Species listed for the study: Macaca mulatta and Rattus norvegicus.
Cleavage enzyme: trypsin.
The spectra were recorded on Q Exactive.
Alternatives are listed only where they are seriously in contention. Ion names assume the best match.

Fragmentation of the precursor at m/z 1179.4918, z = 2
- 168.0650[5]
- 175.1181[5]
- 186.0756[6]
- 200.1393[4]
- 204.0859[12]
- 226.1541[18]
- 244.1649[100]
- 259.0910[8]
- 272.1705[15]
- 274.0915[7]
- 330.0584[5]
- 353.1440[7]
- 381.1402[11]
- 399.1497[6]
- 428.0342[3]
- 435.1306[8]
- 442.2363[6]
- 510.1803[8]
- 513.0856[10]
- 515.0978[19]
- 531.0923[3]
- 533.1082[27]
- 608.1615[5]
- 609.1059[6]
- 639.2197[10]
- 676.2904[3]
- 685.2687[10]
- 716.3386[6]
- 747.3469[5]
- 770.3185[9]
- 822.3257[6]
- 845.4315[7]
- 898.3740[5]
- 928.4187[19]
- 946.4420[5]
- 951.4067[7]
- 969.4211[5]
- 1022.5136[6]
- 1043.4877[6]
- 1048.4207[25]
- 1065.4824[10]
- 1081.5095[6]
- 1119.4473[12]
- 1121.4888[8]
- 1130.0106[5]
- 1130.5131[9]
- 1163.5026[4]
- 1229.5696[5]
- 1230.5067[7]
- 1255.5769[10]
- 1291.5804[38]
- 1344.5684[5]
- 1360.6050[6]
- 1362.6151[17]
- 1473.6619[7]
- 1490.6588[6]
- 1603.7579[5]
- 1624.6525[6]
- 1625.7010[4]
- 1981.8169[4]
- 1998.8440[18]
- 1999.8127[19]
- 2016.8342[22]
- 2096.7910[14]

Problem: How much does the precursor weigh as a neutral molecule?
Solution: M = (m/z − 1.00728) × 2 = 2356.969 Da.

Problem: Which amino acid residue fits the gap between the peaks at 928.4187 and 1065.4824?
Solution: Between the peaks lies a gap of 137.0637, matching histidine (H), for which the residue mass is 137.0589.

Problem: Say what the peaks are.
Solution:
244.1649	y2
716.3386	y6
928.4187	y8
1065.4824	y9
1291.5804	y11
1362.6151	y12
1490.6588	y13
1603.7579	y14
259.0910	b2
226.1541	y2-H2O
1473.6619	y13-NH3
399.1497	b4-H3PO4
608.1615	b5-H2O
770.3185	b7-H3PO4
898.3740	b8-H3PO4
969.4211	b9-H3PO4
951.4067	b17-H3PO4(2+)
2016.8342	b18-H3PO4
2096.7910	b18-H2O
1130.5131	prec-H3PO4(2+)
685.2687	int(PDEVED)

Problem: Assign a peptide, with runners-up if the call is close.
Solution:
1. EES[Phospho]AEELQAPEHPDEVEDPK [very high, 99%]